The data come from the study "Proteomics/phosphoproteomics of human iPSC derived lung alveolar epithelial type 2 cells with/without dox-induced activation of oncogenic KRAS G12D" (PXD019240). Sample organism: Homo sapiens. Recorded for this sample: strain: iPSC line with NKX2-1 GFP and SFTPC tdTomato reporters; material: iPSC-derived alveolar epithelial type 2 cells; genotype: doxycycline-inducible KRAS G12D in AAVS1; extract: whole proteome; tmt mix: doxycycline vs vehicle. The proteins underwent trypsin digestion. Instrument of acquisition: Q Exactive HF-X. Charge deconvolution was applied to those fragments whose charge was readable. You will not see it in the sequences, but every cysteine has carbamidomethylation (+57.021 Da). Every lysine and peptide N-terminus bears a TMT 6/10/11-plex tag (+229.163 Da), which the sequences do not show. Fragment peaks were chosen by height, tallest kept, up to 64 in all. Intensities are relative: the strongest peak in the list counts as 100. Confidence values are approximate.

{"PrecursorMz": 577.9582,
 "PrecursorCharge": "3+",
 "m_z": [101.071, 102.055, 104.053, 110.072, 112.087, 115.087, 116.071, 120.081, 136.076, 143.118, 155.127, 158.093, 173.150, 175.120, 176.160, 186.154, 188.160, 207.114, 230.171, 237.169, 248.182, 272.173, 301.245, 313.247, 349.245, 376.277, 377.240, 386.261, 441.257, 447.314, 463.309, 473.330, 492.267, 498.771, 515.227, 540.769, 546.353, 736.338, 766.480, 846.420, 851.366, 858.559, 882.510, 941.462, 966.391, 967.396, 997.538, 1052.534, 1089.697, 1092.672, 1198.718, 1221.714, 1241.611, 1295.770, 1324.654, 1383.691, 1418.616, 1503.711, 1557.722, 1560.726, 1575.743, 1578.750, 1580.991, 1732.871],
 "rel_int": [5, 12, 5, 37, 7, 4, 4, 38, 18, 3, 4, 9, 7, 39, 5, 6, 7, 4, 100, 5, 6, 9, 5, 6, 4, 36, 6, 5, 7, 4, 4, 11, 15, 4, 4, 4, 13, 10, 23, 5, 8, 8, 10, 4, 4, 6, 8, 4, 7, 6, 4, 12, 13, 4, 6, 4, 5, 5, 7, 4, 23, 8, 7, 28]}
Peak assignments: 175.120 [y1 +R] | 766.480 [y4 +KSF] | 441.257 [y5^2+ +D] | 498.771 [y6^2+ +D] | 377.240 [b1 +F] | 492.267 [b2 +D] | 736.338 [b4 +ED] | 851.366 [b5 +D] | 966.391 [b6 +D] | 158.093 [y1-NH3] | 349.245 [a1] | 102.055 [E immonium] | 112.087 [R-NH3 immonium] | 120.081 [F immonium] | 230.171 [whole tag]
Suggested sequence: FDEDDDKSFR
Conf.: 0.99
PTMs: only the fixed ones; Monoisotopic mass: 1730.8517 Da; Error: +0.6 ppm; Backbone bonds with an ion: 6 of 9; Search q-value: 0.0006; Species: Homo sapiens; Neutral mass: 1730.853 Da